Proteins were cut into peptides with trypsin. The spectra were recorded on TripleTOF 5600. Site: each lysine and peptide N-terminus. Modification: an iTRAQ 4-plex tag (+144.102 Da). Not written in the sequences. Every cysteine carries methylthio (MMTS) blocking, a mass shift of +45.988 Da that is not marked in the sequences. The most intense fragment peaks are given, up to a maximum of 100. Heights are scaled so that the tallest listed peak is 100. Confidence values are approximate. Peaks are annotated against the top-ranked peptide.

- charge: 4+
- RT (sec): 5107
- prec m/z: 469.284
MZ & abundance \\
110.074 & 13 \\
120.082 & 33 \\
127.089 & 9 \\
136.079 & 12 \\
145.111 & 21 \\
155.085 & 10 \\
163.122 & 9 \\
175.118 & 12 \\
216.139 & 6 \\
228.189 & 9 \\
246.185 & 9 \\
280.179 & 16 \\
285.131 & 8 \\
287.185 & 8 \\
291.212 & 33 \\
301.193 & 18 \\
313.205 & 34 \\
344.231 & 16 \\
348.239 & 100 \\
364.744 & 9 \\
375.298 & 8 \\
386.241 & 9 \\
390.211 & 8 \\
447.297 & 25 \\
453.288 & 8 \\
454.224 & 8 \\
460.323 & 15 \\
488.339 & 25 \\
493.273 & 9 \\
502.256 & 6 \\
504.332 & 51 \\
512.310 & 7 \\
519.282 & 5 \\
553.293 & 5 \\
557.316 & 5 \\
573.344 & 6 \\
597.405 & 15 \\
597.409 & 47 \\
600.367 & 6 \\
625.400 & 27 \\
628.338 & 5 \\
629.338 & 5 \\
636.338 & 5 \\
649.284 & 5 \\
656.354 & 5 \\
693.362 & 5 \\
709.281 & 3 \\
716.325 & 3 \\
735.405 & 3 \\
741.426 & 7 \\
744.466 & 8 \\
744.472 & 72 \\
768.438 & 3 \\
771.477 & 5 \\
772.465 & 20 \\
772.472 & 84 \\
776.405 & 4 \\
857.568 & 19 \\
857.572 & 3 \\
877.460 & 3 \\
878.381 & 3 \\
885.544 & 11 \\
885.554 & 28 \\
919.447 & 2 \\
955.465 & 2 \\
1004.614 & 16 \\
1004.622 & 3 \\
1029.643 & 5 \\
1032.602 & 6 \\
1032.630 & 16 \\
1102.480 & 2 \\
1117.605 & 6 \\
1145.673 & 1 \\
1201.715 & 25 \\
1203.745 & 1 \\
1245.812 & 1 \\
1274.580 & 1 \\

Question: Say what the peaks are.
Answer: 291.212 -> y1 +K; 348.239 -> y2 +G; 447.297 -> y3 +V; 504.332 -> y4 +G; 301.193 -> y5^2+ +P; 488.339 -> b2 +AK; 625.400 -> b3 +H; 313.205 -> b3^2+; 772.472 -> b4 +F; 885.554 -> b5 +I; 1032.630 -> b6 +F; 597.409 -> a3; 744.472 -> a4; 1004.622 -> a6; 110.074 -> imm(H); 120.082 -> imm(F); 145.111 -> whole tag

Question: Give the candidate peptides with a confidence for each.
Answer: AKHFIFLGAPGVGK [high]

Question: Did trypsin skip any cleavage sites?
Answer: 1, located after K2.

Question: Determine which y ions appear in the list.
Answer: y1, y2, y3, y4 and y5.

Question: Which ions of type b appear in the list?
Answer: b2, b3, b4, b5 and b6.